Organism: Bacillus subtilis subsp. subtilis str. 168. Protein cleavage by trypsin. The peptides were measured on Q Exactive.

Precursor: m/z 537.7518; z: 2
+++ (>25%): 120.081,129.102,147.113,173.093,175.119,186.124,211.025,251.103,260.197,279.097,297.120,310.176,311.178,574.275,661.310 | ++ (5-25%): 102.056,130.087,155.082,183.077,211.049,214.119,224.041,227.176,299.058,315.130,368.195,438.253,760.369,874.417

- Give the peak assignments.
  102.06 (a1); 120.08 (immonium F); 173.09 (a2); 175.12 (y1); 183.08 (b2-H2O); 297.12 (b3-H2O); 315.13 (b3); 574.28 (y4); 661.31 (y5); 760.37 (y6); 874.42 (y7)

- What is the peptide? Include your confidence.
  EANVSFHDR (0.99)

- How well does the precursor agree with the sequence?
  The error is 0.0 ppm, given a calculated m/z of 537.7518.

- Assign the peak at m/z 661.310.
  The ion y5 gives the peak at m/z 661.310; it corresponds to the last 5 residues (SFHDR), charge 1+.

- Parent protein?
  Transaldolase (tal, P19669), residues 35 to 43.

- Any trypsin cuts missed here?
  No.